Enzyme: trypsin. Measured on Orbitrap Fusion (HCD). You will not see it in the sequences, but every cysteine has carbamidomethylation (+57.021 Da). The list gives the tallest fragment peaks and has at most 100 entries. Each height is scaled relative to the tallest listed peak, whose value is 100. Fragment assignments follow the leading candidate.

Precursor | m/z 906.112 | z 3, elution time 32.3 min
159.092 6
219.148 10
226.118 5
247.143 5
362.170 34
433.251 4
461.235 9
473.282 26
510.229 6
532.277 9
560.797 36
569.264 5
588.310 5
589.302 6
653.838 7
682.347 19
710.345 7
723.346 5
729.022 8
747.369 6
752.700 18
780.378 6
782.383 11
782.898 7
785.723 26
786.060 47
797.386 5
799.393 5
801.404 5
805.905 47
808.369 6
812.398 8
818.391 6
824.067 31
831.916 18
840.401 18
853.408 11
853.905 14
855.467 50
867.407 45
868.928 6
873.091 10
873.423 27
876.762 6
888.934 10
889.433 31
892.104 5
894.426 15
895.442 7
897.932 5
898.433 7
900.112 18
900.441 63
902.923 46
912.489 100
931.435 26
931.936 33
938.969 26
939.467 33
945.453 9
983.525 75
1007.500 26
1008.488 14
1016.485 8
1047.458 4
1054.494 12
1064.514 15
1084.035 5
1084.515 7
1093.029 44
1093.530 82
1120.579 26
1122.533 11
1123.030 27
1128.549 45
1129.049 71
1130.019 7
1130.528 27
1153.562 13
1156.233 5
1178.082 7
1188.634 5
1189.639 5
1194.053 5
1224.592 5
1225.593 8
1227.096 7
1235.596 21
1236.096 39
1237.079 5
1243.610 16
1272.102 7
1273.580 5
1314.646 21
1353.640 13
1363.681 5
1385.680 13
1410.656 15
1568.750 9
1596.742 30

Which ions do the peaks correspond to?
[(473.282, "y5"), (588.310, "y6 +D"), (855.467, "y9 +PGI"), (912.489, "y10 +G"), (983.525, "y11 +A"), (1120.579, "y12 +H"), (560.797, "y12²⁺"), (653.838, "y13²⁺ +W"), (1363.681, "y14 +G"), (682.347, "y14²⁺"), (782.383, "y16²⁺ +AE"), (831.916, "y17²⁺ +V"), (889.433, "y18²⁺ +D"), (938.969, "y19²⁺ +V"), (1007.500, "y20²⁺ +H"), (1064.514, "y21²⁺ +N"), (1093.029, "y22²⁺ +G"), (1128.549, "y23²⁺ +A"), (1178.082, "y24²⁺ +V"), (785.723, "y24³⁺"), (1235.596, "y25²⁺ +D"), (824.067, "y25³⁺"), (873.091, "y26³⁺ +F"), (247.143, "b2 +VF"), (362.170, "b3 +D"), (461.235, "b4 +V"), (532.277, "b5 +A"), (589.302, "b6 +G"), (840.401, "b8 +NH"), (939.467, "b9 +V"), (1054.494, "b10 +D"), (1153.562, "b11 +V"), (1224.592, "b12 +A"), (1353.640, "b13 +E"), (1410.656, "b14 +G"), (1596.742, "b15 +W"), (867.407, "b16²⁺ +H"), (902.923, "b17²⁺ +A"), (931.435, "b18²⁺ +G"), (1122.533, "b22²⁺"), (1084.035, "y22-H2O²⁺"), (1084.515, "y22-NH3²⁺"), (219.148, "a2"), (812.398, "a8"), (1568.750, "a15"), (900.112, "prec-H2O³⁺"), (900.441, "prec-NH3³⁺"), (226.118, "int AGP"), (159.092, "W immonium"), (786.060, "y24³⁺ iso1"), (873.423, "y26³⁺ iso1"), (931.936, "b18²⁺ iso1"), (1093.530, "y22²⁺ iso1"), (1123.030, "b22²⁺ iso1"), (1129.049, "y23²⁺ iso1"), (1225.593, "b12 iso1"), (1236.096, "y25²⁺ iso1")]

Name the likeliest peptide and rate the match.
VFDVAGNHVDVAEGWHAGPGIDAAGVR
Chance of being right: 0.99